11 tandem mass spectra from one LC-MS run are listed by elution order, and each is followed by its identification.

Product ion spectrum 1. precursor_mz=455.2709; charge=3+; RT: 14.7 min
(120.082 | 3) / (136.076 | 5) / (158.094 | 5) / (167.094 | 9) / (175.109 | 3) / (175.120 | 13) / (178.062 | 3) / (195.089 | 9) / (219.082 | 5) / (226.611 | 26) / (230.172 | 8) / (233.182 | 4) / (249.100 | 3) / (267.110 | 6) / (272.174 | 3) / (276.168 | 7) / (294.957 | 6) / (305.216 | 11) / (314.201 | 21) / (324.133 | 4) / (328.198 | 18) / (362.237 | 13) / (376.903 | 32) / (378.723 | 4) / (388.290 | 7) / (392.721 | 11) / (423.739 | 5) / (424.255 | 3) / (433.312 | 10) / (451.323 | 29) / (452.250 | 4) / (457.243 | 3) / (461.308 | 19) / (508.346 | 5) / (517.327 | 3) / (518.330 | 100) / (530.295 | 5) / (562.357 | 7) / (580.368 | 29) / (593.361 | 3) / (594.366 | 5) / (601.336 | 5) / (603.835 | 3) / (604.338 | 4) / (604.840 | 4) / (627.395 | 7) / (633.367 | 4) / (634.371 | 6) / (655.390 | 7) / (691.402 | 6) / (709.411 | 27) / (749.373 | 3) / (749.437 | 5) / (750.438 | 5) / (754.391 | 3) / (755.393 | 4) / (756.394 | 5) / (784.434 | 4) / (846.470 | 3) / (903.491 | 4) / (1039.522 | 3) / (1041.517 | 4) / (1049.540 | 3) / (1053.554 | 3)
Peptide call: [TMTpro]-GVGHEEK[TMTpro], probability 99%
Theoretical neutral mass: 1362.7753 Da
Precursor error: +11.4 ppm
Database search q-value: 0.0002
Marked peaks: 451.323 [y1]; 580.368 [y2]; 709.411 [y3]; 846.470 [y4]; 423.739 [y4 2+]; 903.491 [y5]; 452.250 [y5 2+]; 362.237 [b1]; 461.308 [b2]; 518.330 [b3]; 655.390 [b4]; 328.198 [b4 2+]; 784.434 [b5]; 392.721 [b5 2+]; 457.243 [b6 2+]; 562.357 [y2-H2O]; 691.402 [y3-H2O]; 433.312 [a2]; 627.395 [a4]; 167.094 [int(GH-CO)]; 195.089 [int(GH)]; 249.100 [int(HE-H2O)]; 267.110 [int(HE)]; 324.133 [int(GHE)]; 305.216 [tag ion]

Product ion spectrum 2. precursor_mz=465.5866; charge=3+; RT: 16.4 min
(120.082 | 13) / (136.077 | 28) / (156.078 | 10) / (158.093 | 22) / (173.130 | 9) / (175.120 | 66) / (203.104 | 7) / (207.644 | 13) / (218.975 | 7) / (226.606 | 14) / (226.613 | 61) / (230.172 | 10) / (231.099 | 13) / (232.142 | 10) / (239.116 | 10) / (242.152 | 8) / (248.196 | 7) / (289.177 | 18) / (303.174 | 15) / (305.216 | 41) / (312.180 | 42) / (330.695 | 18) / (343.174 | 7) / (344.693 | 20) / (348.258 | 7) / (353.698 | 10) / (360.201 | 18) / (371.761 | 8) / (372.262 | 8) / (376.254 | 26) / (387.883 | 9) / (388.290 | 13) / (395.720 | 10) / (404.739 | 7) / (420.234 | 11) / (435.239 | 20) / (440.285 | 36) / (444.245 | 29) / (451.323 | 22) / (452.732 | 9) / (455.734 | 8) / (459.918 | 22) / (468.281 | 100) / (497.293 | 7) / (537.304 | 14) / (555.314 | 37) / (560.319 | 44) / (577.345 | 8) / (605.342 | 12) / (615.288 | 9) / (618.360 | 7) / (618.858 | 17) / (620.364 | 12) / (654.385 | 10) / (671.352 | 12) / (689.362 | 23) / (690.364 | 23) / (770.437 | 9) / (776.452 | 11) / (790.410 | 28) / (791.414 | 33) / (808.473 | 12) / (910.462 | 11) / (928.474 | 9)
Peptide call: [TMTpro]-YHTESLQGR, probability 99%
Theoretical neutral mass: 1393.7275 Da
Precursor error: +7.5 ppm
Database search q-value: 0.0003
Protein match: Protein HEXIM2 (Hexim2, Q3TVI4)
Location: 199-207
Marked peaks: 175.120 [y1]; 232.142 [y2]; 360.201 [y3]; 560.319 [y5]; 689.362 [y6]; 790.410 [y7]; 468.281 [b1]; 605.342 [b2]; 303.174 [b2 2+]; 353.698 [b3 2+]; 158.093 [y1-NH3]; 343.174 [y3-NH3]; 671.352 [y6-H2O]; 344.693 [b3-H2O 2+]; 452.732 [b5-H2O 2+]; 440.285 [a1]; 577.345 [a2]; 136.077 [Y immonium]; 305.216 [tag ion]

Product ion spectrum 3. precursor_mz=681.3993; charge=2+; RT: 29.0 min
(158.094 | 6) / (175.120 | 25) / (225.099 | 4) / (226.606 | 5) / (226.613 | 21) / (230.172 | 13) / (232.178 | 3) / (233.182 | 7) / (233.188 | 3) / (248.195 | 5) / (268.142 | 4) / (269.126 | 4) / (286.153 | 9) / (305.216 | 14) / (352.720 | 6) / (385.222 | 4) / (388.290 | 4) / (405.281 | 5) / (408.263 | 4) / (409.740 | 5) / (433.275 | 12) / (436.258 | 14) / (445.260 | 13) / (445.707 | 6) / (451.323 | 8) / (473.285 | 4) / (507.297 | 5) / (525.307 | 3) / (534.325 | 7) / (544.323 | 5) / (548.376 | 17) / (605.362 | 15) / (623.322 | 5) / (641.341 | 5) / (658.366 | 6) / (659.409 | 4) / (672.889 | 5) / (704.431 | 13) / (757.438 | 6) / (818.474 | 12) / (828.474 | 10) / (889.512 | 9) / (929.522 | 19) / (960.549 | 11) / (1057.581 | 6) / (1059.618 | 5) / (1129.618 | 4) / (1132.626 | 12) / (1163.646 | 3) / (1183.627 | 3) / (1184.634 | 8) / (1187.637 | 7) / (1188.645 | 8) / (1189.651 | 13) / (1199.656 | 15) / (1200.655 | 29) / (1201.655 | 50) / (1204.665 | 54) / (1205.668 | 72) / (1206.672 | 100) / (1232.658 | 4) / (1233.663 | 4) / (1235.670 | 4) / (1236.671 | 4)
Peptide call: [TMTpro]-QTAVNAAVQR, probability 99%
Theoretical neutral mass: 1360.7748 Da
Precursor error: +6.8 ppm
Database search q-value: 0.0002
Protein match: Adenomatous polyposis coli protein (Apc, Q61315)
Location: 1468-1477
Marked peaks: 175.120 [y1]; 473.285 [y4]; 544.323 [y5]; 658.366 [y6]; 757.438 [y7]; 828.474 [y8]; 929.522 [y9]; 433.275 [b1]; 534.325 [b2]; 605.362 [b3]; 704.431 [b4]; 818.474 [b5]; 889.512 [b6]; 960.549 [b7]; 1059.618 [b8]; 158.094 [y1-NH3]; 286.153 [y2-NH3]; 385.222 [y3-NH3]; 641.341 [y6-NH3]; 405.281 [a1]; 672.889 [parent-NH3 2+]; 305.216 [tag ion]

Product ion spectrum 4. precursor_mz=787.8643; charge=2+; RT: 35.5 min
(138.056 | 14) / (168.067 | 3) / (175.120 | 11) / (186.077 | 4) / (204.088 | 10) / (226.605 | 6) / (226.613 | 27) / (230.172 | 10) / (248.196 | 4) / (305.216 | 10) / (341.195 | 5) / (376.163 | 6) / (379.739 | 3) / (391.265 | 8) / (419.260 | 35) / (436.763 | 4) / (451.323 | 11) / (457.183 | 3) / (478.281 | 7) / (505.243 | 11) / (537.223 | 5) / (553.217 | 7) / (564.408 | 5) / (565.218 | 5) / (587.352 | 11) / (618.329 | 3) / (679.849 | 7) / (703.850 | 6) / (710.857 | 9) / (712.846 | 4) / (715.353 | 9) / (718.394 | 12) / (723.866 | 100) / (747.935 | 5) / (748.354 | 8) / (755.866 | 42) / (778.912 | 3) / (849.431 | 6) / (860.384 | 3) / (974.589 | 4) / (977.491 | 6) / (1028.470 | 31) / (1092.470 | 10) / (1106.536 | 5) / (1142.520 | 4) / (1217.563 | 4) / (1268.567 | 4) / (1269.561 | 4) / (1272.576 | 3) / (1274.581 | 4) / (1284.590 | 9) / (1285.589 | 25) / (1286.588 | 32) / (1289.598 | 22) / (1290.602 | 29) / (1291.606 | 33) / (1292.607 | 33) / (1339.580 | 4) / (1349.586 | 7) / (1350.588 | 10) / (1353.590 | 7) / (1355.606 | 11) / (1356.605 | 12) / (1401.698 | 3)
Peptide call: [TMTpro]-NPAMMQEM[Oxidation]M[Oxidation]R, probability 90%
Theoretical neutral mass: 1573.7046 Da
Precursor error: +6.0 ppm
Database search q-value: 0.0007
Marked peaks: 175.120 [y1]; 419.260 [b1]; 587.352 [b3]; 718.394 [b4]; 849.431 [b5]; 977.491 [b6]; 1106.536 [b7]; 1092.470 [y9-CH4SO]; 391.265 [a1]; 755.866 [parent-CH4SO 2+]; 305.216 [tag ion]

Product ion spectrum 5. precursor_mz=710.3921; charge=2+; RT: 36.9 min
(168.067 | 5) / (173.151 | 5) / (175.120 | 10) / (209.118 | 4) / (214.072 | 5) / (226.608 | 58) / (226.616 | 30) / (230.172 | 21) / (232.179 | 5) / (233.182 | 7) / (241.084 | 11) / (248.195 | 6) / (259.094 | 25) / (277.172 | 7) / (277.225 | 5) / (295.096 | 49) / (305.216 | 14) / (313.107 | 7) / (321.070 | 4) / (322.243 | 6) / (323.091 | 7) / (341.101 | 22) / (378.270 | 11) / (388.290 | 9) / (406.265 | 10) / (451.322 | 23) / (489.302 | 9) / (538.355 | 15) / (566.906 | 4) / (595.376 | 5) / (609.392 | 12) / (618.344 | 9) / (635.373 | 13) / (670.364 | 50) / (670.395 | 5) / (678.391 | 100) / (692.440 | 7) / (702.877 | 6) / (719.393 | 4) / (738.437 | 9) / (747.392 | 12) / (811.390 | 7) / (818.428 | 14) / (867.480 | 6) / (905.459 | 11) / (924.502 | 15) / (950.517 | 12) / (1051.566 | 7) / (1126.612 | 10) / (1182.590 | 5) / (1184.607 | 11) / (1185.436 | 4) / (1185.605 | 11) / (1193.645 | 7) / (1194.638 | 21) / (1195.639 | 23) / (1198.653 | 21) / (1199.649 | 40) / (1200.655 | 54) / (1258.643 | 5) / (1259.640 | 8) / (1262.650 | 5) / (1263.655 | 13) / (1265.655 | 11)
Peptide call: [TMTpro]-TM[Oxidation]EEASK[TMTpro], probability 90%
Theoretical neutral mass: 1418.7572 Da
Precursor error: +8.7 ppm
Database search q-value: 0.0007
Protein match: Glycylpeptide N-tetradecanoyltransferase 1 (Nmt1, O70310)
Location: 108-114
Marked peaks: 451.322 [y1]; 538.355 [y2]; 609.392 [y3]; 738.437 [y4]; 867.480 [y5]; 406.265 [b1]; 811.390 [b4]; 950.517 [y6-CH4SO]; 489.302 [b2-CH4SO]; 618.344 [b3-CH4SO]; 747.392 [b4-CH4SO]; 818.428 [b5-CH4SO]; 905.459 [b6-CH4SO]; 378.270 [a1]; 678.391 [parent-CH4SO 2+]; 305.216 [tag ion]

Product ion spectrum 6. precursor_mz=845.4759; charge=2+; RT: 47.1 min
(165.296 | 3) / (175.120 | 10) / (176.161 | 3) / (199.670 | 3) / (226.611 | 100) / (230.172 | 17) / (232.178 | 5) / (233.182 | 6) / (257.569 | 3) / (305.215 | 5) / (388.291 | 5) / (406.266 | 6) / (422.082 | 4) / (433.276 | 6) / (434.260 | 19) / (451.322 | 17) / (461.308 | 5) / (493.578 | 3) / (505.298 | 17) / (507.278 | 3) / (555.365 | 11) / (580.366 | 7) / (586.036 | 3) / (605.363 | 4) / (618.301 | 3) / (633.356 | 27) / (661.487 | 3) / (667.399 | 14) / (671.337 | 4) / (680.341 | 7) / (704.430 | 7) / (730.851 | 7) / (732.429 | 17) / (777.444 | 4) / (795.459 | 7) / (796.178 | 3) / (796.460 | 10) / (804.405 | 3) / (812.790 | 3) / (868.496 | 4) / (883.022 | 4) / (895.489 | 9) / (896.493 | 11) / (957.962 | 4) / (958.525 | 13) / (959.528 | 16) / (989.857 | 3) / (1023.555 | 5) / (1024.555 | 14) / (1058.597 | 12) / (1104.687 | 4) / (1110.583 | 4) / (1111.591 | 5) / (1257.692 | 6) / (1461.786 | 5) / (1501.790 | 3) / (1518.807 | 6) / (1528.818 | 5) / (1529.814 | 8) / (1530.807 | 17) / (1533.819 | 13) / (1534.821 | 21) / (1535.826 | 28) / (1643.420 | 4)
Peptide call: [TMTpro]-EAQVYQSEK[TMTpro], probability 99%
Theoretical neutral mass: 1688.9230 Da
Precursor error: +8.4 ppm
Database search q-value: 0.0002
Protein match: Centrosomal protein of 170 kDa (Cep170, Q6A065)
Location: 676-684
Marked peaks: 451.322 [y1]; 580.366 [y2]; 667.399 [y3]; 795.459 [y4]; 958.525 [y5]; 434.260 [b1]; 505.298 [b2]; 633.356 [b3]; 732.429 [b4]; 895.489 [b5]; 1023.555 [b6]; 1110.583 [b7]; 777.444 [y4-H2O]; 406.266 [a1]; 605.363 [a3]; 704.430 [a4]; 305.215 [tag ion]; 959.528 [y5 isotope]; 1111.591 [b7 isotope]

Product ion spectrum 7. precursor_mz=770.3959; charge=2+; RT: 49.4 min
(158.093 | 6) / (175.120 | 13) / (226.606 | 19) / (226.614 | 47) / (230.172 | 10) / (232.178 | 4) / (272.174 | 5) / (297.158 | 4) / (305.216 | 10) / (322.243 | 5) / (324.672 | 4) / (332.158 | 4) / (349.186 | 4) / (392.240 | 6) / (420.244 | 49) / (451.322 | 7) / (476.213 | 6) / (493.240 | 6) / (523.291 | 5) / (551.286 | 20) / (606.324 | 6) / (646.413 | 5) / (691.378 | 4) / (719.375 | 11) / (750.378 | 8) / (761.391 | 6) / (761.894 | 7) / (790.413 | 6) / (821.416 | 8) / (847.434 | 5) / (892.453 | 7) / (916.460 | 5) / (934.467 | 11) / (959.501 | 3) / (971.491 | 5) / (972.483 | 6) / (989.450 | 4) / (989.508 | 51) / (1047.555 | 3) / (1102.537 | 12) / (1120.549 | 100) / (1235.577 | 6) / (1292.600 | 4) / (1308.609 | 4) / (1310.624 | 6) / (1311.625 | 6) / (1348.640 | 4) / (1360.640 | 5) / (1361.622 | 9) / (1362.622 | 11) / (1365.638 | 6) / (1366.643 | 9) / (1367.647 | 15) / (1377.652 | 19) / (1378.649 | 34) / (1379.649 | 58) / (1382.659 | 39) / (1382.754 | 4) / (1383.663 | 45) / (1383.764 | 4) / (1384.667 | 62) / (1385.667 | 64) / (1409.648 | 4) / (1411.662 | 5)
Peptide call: [TMTpro]-DMPAAGSLGSSSR, probability 99%
Theoretical neutral mass: 1538.7683 Da
Precursor error: +5.8 ppm
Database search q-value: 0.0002
Protein match: FAT atypical cadherin 1 (Fat1, A0A1L1SQU7)
Location: 4524-4536
Marked peaks: 175.120 [y1]; 349.186 [y3]; 493.240 [y5]; 606.324 [y6]; 750.378 [y8]; 821.416 [y9]; 892.453 [y10]; 989.508 [y11]; 1120.549 [y12]; 420.244 [b1]; 551.286 [b2]; 719.375 [b4]; 790.413 [b5]; 847.434 [b6]; 934.467 [b7]; 1047.555 [b8]; 158.093 [y1-NH3]; 332.158 [y3-NH3]; 476.213 [y5-NH3]; 971.491 [y11-H2O]; 972.483 [y11-NH3]; 1102.537 [y12-H2O]; 916.460 [b7-H2O]; 523.291 [a2]; 691.378 [a4]; 761.391 [parent-H2O 2+]; 297.158 [int(PAAG)]; 305.216 [tag ion]; 761.894 [parent-H2O 2+ isotope]

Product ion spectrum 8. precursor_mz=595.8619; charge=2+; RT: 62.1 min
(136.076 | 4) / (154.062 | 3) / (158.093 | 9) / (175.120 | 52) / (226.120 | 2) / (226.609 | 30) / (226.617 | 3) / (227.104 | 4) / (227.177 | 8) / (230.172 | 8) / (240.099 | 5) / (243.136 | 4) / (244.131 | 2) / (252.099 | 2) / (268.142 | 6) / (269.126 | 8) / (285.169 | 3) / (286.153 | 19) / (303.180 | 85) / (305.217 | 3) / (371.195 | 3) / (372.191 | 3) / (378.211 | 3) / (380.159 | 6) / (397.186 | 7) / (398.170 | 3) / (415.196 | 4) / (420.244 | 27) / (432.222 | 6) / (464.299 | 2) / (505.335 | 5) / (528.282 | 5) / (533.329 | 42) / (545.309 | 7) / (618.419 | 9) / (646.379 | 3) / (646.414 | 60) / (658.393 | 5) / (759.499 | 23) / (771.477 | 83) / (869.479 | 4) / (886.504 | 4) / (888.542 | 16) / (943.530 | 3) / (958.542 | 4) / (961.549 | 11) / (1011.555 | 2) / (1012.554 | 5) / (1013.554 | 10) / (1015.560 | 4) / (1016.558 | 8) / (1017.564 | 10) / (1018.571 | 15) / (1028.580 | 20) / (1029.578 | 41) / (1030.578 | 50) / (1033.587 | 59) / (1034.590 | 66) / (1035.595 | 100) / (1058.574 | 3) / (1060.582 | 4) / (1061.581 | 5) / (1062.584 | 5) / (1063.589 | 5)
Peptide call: [TMTpro]-DLIIEQR, probability 99%
Theoretical neutral mass: 1189.6991 Da
Precursor error: +8.5 ppm
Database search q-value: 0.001
Protein match: Vigilin (Hdlbp, Q8VDJ3)
Location: 511-517
Marked peaks: 175.120 [y1]; 303.180 [y2]; 432.222 [y3]; 545.309 [y4]; 658.393 [y5]; 771.477 [y6]; 420.244 [b1]; 533.329 [b2]; 646.414 [b3]; 759.499 [b4]; 888.542 [b5]; 158.093 [y1-NH3]; 285.169 [y2-H2O]; 286.153 [y2-NH3]; 415.196 [y3-NH3]; 528.282 [y4-NH3]; 505.335 [a2]; 618.419 [a3]; 227.177 [int(LI)]; 243.136 [int(IE)]; 371.195 [int(IEQ)]; 305.217 [tag ion]

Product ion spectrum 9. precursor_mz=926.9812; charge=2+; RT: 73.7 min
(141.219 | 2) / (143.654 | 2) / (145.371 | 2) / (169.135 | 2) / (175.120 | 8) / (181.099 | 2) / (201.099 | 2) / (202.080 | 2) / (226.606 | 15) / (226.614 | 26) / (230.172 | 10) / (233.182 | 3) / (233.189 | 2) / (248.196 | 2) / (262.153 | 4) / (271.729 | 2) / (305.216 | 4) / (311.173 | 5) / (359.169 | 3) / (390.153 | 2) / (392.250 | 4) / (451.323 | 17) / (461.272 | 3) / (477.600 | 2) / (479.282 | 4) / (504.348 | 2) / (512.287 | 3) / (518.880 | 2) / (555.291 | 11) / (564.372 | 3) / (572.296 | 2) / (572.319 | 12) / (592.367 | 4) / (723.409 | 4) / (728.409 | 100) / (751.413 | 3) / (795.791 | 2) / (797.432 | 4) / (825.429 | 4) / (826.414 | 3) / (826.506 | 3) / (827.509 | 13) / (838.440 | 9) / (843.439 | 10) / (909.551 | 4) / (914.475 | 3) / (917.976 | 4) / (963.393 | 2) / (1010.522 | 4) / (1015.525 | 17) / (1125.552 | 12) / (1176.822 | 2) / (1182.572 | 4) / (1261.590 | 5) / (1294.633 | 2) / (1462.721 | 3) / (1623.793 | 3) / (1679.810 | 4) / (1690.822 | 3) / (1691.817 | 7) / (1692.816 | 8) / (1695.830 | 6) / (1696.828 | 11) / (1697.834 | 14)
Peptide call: [TMTpro]-SSLMDTADGVPVNSR, probability 99%
Theoretical neutral mass: 1851.9321 Da
Precursor error: +8.5 ppm
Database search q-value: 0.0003
Protein match: Disco-interacting protein 2 homolog B (Dip2b, Q3UH60)
Location: 255-269
Marked peaks: 175.120 [y1]; 262.153 [y2]; 572.319 [y5]; 728.409 [y7]; 843.439 [y8]; 914.475 [y9]; 1015.525 [y10]; 1261.590 [y12]; 392.250 [b1]; 479.282 [b2]; 592.367 [b3]; 723.409 [b4]; 838.440 [b5]; 1010.522 [b7]; 1125.552 [b8]; 1182.572 [b9]; 359.169 [y3-NH3]; 555.291 [y5-NH3]; 825.429 [y8-H2O]; 826.414 [y8-NH3]; 461.272 [b2-H2O]; 564.372 [a3]; 917.976 [parent-H2O 2+]; 311.173 [int(PVN)]; 305.216 [tag ion]

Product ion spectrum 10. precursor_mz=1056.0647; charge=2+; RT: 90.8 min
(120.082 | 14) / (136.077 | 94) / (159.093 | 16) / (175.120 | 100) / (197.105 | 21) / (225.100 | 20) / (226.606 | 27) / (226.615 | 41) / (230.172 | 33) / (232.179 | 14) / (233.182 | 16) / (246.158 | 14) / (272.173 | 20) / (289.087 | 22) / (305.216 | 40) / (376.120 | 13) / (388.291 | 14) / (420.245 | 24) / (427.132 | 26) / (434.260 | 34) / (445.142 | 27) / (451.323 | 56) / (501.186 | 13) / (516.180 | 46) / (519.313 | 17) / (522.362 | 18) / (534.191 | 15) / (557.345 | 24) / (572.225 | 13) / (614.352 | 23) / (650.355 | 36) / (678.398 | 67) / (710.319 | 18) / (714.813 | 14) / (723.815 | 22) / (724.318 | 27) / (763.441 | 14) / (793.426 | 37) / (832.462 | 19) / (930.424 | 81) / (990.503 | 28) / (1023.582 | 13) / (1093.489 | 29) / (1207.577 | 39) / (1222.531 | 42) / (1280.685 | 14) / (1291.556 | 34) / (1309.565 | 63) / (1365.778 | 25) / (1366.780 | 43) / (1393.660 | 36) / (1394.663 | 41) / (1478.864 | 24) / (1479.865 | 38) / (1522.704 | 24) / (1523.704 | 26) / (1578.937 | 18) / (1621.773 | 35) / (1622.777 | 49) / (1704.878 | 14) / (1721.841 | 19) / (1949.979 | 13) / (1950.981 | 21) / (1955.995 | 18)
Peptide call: [Acetyl]-MDSSAVITQISK[TMTpro]EEAR, probability 99%
Theoretical neutral mass: 2110.0901 Da
Precursor error: +11.7 ppm
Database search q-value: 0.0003
Protein match: Carboxy-terminal domain RNA polymerase II polypeptide A small phosphatase 1 (Ctdsp1, P58466)
Location: 1-16
Marked peaks: 175.120 [y1]; 246.158 [y2]; 1023.582 [y6]; 1365.778 [y9]; 1478.864 [y10]; 289.087 [b2]; 376.120 [b3]; 534.191 [b5]; 445.142 [b4-H2O]; 516.180 [b5-H2O]; 305.216 [tag ion]; 1479.865 [y10 isotope]

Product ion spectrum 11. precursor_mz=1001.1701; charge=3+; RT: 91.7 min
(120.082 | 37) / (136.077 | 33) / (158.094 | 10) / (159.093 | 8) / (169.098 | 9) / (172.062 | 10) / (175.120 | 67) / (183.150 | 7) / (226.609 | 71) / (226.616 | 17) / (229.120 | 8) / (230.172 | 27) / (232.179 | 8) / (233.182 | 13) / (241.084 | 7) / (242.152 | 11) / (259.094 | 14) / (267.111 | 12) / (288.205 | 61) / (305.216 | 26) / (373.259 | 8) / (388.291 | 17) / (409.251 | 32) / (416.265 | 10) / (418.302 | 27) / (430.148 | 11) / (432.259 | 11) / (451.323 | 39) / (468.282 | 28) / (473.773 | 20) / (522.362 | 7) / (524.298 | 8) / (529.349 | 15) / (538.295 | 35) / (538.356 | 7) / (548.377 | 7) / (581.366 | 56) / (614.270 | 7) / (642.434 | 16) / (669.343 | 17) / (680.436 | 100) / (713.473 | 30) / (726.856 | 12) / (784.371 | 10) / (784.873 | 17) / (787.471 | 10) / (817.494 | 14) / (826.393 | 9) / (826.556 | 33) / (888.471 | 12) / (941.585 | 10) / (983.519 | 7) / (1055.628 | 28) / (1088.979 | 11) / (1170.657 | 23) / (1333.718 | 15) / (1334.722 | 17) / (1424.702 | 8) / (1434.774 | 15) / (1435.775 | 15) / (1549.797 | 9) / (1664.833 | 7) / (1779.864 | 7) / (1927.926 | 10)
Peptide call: [TMTpro]-YIVHEEFDDDTYDNDIALLQLR, probability 99%
Theoretical neutral mass: 3000.4677 Da
Precursor error: +6.9 ppm
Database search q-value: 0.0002
Protein match: Tissue-type plasminogen activator (Plat, P11214)
Location: 390-411
Marked peaks: 175.120 [y1]; 288.205 [y2]; 416.265 [y3]; 529.349 [y4]; 642.434 [y5]; 713.473 [y6]; 826.556 [y7]; 941.585 [y8]; 1055.628 [y9]; 1170.657 [y10]; 1333.718 [y11]; 1434.774 [y12]; 1549.797 [y13]; 1664.833 [y14]; 1779.864 [y15]; 468.282 [b1]; 581.366 [b2]; 680.436 [b3]; 817.494 [b4]; 409.251 [b4 2+]; 473.773 [b5 2+]; 538.295 [b6 2+]; 669.343 [b8 2+]; 726.856 [b9 2+]; 784.371 [b10 2+]; 158.094 [y1-NH3]; 229.120 [int(DI)]; 241.084 [int(EE-H2O)]; 242.152 [int(LQ)]; 259.094 [int(EE)]; 267.111 [int(HE)]; 120.082 [F immonium]; 136.077 [Y immonium]; 305.216 [tag ion]; 784.873 [b10 2+ isotope]; 1334.722 [y11 isotope]; 1435.775 [y12 isotope]

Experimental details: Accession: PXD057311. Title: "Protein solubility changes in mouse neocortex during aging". The sample comes from Mus musculus. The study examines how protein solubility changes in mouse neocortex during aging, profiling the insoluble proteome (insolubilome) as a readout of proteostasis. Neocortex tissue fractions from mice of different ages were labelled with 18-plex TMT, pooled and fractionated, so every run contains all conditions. Neocortex tissue fractions run on short gels, in-gel trypsin digestion, TMT 18-plex labelling, pooling, basic pH reverse phase fractionation, nano C18 LC-MS/MS (90 min gradient) in data-dependent HCD mode on an Orbitrap. Recorded for this sample: run type: fraction series; material: neocortex; fraction: basic pH fraction 54. Proteins were proteolysed with trypsin. Acquired on Orbitrap Exploris 480 with HCD.